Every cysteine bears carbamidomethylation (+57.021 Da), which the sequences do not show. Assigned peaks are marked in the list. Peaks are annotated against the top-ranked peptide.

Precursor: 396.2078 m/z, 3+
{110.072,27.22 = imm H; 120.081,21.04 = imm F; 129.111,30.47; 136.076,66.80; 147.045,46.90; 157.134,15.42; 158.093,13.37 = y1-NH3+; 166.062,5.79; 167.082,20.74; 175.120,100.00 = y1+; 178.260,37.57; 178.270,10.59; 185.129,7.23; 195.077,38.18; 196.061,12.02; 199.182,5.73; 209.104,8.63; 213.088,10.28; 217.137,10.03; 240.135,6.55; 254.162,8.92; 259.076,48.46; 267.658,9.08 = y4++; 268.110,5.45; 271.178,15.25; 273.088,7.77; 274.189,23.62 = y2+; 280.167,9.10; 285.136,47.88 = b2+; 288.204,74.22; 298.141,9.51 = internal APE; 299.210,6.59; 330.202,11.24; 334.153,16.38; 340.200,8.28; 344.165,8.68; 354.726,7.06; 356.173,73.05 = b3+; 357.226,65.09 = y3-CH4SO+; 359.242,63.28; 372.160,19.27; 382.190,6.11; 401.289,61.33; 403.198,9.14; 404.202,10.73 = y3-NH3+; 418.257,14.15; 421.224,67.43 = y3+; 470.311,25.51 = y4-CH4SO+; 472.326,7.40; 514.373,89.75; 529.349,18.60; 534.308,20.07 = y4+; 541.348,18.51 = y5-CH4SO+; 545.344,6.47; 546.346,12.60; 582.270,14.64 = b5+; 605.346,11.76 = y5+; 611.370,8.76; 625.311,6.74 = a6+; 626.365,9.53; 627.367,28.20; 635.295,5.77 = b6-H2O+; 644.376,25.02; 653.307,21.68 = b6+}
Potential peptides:
1. FHAPEAIM(ox)VR - confident, 99%
Molecular formula: C53H83N15O14S
Calculated monoisotopic mass: 1185.5965 Da
Precursor mass error: +4.3 ppm
From protein: Glycine--tRNA ligase beta subunit (glyS, Q2KBT5)
Taxon: Rhizobium etli
Measured neutral mass: 1185.602 Da
Order not fixed by the main ion series: F1-H2, P4-E5

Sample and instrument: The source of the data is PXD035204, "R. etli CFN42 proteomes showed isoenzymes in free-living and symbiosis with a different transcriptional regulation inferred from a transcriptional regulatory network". Organism(s): Rhizobium etli CFN 42. Experimental condition: strain: CFN42; material: bacteroids from root nodules; setting: symbiosis with Phaseolus vulgaris; time: 18 days post-inoculation. The proteins were cleaved with trypsin. Acquired on LTQ with HCD.